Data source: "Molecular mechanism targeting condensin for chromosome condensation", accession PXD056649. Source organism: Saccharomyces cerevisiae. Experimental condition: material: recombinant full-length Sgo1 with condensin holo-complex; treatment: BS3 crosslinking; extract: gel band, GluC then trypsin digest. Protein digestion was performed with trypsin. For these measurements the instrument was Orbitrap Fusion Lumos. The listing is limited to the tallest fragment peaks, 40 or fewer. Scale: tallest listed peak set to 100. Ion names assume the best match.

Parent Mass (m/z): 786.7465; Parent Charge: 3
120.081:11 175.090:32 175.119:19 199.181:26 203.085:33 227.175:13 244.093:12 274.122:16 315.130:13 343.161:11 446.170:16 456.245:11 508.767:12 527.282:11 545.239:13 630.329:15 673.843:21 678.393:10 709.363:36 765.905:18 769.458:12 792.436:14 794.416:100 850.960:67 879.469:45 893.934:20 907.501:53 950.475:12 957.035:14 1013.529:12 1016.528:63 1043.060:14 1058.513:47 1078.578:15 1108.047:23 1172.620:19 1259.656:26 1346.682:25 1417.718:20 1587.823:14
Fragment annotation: y_1 +R at 175.119, y_6 at 678.393, y_7 +N at 792.436, y_8 +S at 879.469, y_9 +H at 1016.528, y_9^2 at 508.767, y_11 +GV at 1172.620, y_12 +S at 1259.656, y_12^2 at 630.329, y_13 +S at 1346.682, y_13^2 at 673.843, y_14 +A at 1417.718, y_14^2 at 709.363, y_15^2 +L at 765.905, y_16 +G at 1587.823, y_16^2 at 794.416, y_17^2 +L at 850.960, y_18^2 +L at 907.501, y_19^2 +V at 957.035, y_21^2 +GD at 1043.060, y_22^2 +A at 1078.578, b_2 +MA at 203.085, b_3 +A at 274.122, b_5 +GD at 446.170, b_6 +V at 545.239, a_2 at 175.090, LL-CO internal at 199.181, LL internal at 227.175, AGD internal at 244.093, AAGD internal at 315.130, AGDV internal at 343.161, F immonium at 120.081
Call: MAAGDVLLGLASSGVHSNGFSLVR
Conf.: secure
Mods: none; Theoretical neutral mass: 2357.2162 Da; Precursor error: +0.6 ppm; Matched intensity: 85%; Cleavages seen: 16 of 23; Protein: Bifunctional purine biosynthetic protein ADE5,7 (ADE57, P07244); Location: 623-646; Neutral mass: 2357.218 Da; Specificity: one end was not made by the enzyme; Residues the ladder does not order: M1-A2, G4-D5, G14-V15, G19-V23